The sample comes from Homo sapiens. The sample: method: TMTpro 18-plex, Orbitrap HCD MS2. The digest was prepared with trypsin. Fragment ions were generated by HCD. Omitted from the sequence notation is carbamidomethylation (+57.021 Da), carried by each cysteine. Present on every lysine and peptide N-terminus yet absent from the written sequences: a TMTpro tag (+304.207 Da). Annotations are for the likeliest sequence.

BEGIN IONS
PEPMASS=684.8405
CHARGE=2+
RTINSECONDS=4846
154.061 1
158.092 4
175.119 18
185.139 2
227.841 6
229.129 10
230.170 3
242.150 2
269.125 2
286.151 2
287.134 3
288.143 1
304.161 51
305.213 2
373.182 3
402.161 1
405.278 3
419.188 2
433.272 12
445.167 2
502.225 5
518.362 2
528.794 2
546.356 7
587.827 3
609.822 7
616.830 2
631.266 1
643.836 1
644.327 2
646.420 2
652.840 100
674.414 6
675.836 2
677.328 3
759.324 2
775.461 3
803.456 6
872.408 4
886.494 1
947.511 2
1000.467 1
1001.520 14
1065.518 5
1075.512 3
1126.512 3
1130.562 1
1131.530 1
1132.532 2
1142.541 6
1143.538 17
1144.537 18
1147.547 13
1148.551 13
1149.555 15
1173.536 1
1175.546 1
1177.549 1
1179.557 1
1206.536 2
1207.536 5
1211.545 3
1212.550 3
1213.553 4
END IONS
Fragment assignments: 652.840 is parent-CH4SO(2+) | 304.161 is y2 | 175.119 is y1 | 1001.520 is b6-CH4SO | 433.272 is b1 | 546.356 is b2 | 674.414 is b3 | 803.456 is b4 | 1065.518 is b6 | 502.225 is y4-CH4SO | 158.092 is y1-NH3 | 872.408 is y7-CH4SO | 405.278 is a1 | 287.134 is y2-NH3 | 775.461 is a4 | 419.188 is y3 | 305.213 is whole tag | 286.151 is y2-H2O | 675.836 is parent-H2O(2+) | 646.420 is a3 | 759.324 is y6-CH4SO | 518.362 is a2 | 402.161 is y3-NH3 | 1130.562 is b7-CH4SO | 631.266 is y5-CH4SO | 886.494 is b5-CH4SO
Likeliest peptide: QLQEM(+15.99)DER
Confidence in the match: 0.99
Alternative assignments: n/a
Calculated monoisotopic mass: 1367.6676 Da
Precursor error: -0.8 ppm
Intensity explained: 61%
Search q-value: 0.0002
From protein: Formin-binding protein 1-like (FNBP1L, Q5T0N5)
Position in protein: 214-221
Species: Homo sapiens
Precursor neutral mass: 1367.666 Da
Residues whose order the peaks leave open: none